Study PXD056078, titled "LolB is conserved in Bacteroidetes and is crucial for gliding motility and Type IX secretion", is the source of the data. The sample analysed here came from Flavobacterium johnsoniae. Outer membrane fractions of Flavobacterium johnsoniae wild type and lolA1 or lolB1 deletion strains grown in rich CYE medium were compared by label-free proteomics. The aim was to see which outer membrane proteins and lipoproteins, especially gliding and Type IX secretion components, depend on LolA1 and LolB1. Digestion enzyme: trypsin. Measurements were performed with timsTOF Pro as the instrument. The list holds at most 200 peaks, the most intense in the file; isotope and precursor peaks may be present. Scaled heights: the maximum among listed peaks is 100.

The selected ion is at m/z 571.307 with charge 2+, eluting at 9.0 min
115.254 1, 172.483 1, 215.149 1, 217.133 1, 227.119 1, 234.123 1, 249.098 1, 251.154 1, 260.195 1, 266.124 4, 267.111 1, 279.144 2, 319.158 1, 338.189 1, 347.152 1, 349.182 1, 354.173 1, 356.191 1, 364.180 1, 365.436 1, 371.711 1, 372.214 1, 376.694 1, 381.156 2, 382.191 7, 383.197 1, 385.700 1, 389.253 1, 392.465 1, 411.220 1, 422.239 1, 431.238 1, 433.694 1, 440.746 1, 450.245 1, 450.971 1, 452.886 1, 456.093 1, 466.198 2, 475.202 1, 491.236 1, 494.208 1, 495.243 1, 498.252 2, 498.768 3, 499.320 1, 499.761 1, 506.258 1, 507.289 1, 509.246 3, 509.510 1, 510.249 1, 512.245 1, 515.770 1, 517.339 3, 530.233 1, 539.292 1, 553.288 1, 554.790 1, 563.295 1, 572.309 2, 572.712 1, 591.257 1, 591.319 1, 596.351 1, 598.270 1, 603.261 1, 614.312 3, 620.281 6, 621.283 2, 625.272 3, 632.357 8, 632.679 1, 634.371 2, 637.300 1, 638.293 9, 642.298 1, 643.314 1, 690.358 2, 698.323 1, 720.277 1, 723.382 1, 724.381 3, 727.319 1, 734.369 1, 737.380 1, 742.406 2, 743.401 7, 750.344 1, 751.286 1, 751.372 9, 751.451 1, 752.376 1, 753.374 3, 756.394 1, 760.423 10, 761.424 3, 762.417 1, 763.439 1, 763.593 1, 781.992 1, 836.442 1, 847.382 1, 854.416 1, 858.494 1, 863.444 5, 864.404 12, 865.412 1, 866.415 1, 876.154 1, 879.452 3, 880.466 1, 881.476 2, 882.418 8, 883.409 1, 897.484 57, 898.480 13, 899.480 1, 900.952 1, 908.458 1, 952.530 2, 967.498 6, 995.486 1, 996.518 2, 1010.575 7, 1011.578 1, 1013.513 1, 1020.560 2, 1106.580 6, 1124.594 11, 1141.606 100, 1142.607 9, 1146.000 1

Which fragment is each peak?
y(2) +IK (260.195) | y(4) +KE (517.339) | y(5) +D (632.357) | y(6) +Q (760.423) | y(7) +H (897.484) | y(8) +I (1010.575) | b(3) +MIH (382.191) | b(5) +QD (625.272) | b(6) +K (753.374) | b(7) +E (882.418) | b(8) +I (995.486) | b(8) 2+ (498.252) | y(3)-NH3 (372.214) | y(4)-H2O (499.320) | y(6)-H2O (742.406) | y(6)-NH3 (743.401) | y(6)-H2O 2+ (371.711) | y(7)-H2O (879.452) | y(7)-NH3 (880.466) | b(2)-H2O (227.119) | b(3)-H2O (364.180) | b(7)-H2O (864.404) | a(2) (217.133) | a(7) (854.416) | precursor (1141.606) | internal HQ (266.124) | internal HQD (381.156) | internal HQDK (509.246) | b(3) isotope (383.197) | internal HQDK isotope (510.249) | y(6) isotope (761.424) | b(7)-H2O isotope (865.412) | b(7)-H2O 2nd isotope (866.415) | y(7) isotope (898.480) | y(7) 2nd isotope (899.480) | y(8) isotope (1011.578) | precursor isotope (1142.607)

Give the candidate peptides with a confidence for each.
#1 MIHQDKEIK: firm, 99%

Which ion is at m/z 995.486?
At m/z 995.486 the ion is b(8), which denotes the first 8 residues (MIHQDKEI), charge 1+.

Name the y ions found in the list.
y2, y4, y5, y6, y7 and y8.